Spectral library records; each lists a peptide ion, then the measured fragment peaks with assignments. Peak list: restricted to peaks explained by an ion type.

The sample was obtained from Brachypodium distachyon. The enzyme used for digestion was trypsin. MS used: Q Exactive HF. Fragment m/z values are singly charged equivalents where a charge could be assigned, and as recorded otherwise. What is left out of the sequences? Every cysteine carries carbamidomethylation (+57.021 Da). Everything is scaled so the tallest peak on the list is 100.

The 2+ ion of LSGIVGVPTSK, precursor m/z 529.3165
129.102	20	y(1)-H2O
130.086	3	y(1)-NH3
143.118	24	GI-CO internal
171.113	9	GI internal
173.128	27	a(2)
183.113	6	b(2)-H2O
185.165	6	IV-CO internal
197.128	3	VP internal
199.108	3	PT internal
201.123	33	b(2)
213.160	4	IV internal
230.151	4	a(3)
234.145	9	y(2)
240.134	38	b(3)-H2O
258.145	28	b(3)
270.181	4	GIV internal
327.203	3	GIVG internal
343.235	27	a(4)
357.215	7	SGIV internal
371.231	6	b(4)
414.234	21	y(4)-H2O
432.246	100	y(4)
513.303	3	y(5)-H2O
531.315	4	y(5)
588.341	93	y(6)
687.404	100	y(7)
800.485	7	y(8)
857.512	12	y(9)
944.544	15	y(10)
Est. probability: 99%

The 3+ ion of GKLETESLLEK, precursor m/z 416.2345
129.102	100	y(1)-H2O
130.086	30	y(1)-NH3
147.113	48	y(1)
186.124	20	b(2)
258.145	37	y(2)-H2O
276.155	27	y(2)
281.196	11	b(3)-H2O
299.208	7	b(3)
314.207	6	SLL internal
389.239	47	y(3)
428.249	8	b(4)
486.269	6	b(9) 2+
502.324	12	y(4)
529.298	6	b(5)
589.356	34	y(5)
700.385	7	y(6)-H2O
745.376	4	b(7)
Est. probability: 99%

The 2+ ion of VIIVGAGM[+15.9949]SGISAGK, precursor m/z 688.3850
129.102	18	y(1)-H2O
147.113	7	y(1)
157.097	4	VG internal
185.165	63	a(2)
204.134	10	y(2)
213.160	100	b(2)
227.175	5	II internal
258.145	4	y(3)-NH3
270.180	5	IVG internal
275.172	3	y(3)
326.244	41	b(3)
341.217	3	IVGA internal
362.202	14	y(4)
525.768	3	y(12) 2+
532.312	4	y(6)
619.338	5	y(7)
759.395	5	y(9)-CH4SO
823.393	14	y(9)
830.436	3	y(10)-CH4SO
887.456	23	y(11)-CH4SO
894.437	5	y(10)
951.456	56	y(11)
986.527	8	y(12)-CH4SO
1050.526	25	y(12)
1163.601	9	y(13)
Est. probability: 99%

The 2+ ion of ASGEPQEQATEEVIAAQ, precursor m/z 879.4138
130.050	45	y(1)-NH3
147.076	100	y(1)
159.076	6	b(2)
198.086	4	b(3)-H2O
201.087	15	y(2)-NH3
216.097	7	b(3)
218.114	56	y(2)
289.151	17	y(3)
345.138	14	b(4)
355.160	11	EPQ internal
402.235	5	y(4)
827.343	10	b(8)
898.382	9	b(9)
1257.525	30	b(12)
Est. probability: 99%